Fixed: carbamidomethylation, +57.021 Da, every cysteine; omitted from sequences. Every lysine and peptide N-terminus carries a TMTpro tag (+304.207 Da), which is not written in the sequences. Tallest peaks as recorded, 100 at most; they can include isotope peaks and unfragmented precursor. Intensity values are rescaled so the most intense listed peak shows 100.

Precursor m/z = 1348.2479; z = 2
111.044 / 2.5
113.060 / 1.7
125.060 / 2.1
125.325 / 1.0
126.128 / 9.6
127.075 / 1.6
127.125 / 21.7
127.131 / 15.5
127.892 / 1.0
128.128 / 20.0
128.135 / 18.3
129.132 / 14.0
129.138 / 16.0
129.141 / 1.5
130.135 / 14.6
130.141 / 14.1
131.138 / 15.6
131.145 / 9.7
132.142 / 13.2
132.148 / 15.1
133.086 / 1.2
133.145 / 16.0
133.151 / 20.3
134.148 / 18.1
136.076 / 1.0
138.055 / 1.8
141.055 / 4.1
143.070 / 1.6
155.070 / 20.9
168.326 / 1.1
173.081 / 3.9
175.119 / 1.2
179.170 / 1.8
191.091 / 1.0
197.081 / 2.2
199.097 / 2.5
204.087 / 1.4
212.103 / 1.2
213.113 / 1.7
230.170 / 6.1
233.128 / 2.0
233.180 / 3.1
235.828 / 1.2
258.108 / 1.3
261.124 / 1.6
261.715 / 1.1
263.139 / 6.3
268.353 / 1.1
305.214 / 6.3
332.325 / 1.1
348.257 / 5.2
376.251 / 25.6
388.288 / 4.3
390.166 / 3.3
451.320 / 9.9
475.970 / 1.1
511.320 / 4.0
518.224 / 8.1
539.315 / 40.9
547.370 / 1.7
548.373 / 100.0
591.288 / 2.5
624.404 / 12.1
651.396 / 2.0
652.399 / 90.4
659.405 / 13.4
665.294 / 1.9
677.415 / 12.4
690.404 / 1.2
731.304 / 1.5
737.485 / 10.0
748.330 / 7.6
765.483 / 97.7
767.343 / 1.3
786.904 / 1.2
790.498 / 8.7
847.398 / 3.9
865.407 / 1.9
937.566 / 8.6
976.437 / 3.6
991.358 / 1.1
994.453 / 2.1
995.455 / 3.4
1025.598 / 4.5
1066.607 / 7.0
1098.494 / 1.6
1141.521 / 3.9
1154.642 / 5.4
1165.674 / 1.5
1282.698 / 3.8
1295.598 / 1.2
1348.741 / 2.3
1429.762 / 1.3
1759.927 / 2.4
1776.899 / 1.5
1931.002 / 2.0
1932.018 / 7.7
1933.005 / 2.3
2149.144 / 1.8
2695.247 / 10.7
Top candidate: AYLIPYEQFTVEFLEPK, 99%
PTMs: only the fixed ones; Monoisotopic mass: 2694.4806 Da; Precursor error: +0.2 ppm; Bonds covered: 15 of 16; From protein: Laminin subunit alpha-5-like (LOC103052526, A0A9F5J3R0); Location: 1121-1137; Neutral mass: 2694.481 Da
Fragment ions: 126.128: reporter ion; 127.125: reporter ion; 127.131: reporter ion; 128.128: reporter ion; 128.135: reporter ion; 129.132: reporter ion; 129.138: reporter ion; 129.141: reporter ion; 130.135: reporter ion; 130.141: reporter ion; 131.138: reporter ion; 131.145: reporter ion; 132.142: reporter ion; 132.148: reporter ion; 133.145: reporter ion; 133.151: reporter ion; 134.148: reporter ion; 136.076: immonium Y; 233.128: int. PY-28; 258.108: int. EQ; 261.124: int. PY; 305.214: whole tag; 348.257: a1; 376.251: b1; 390.166: int. PYE; 451.320: y1; 511.320: a2; 518.224: int. PYEQ; 539.315: b2; 548.373: y2; 624.404: a3; 652.399: b3; 659.405: y3-18; 665.294: int. PYEQF; 677.415: y3; 737.485: a4; 765.483: b4; 790.498: y4; 937.566: y5; 1025.598: b6; 1066.607: y6; 1154.642: b7; 1165.674: y7; 1282.698: b8; 1429.762: b9; 1931.002: y13

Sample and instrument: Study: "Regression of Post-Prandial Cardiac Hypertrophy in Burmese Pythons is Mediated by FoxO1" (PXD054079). In terms of species, the sample is from Python bivittatus. Conditions of this sample: material: heart ventricle tissue; mixed: pooled feeding timepoints (TMT multiplex). Protease for the digest: trypsin. The mass spectrometer used for acquisition was Q Exactive HF-X. Charge deconvolution was applied to those fragments whose charge was readable.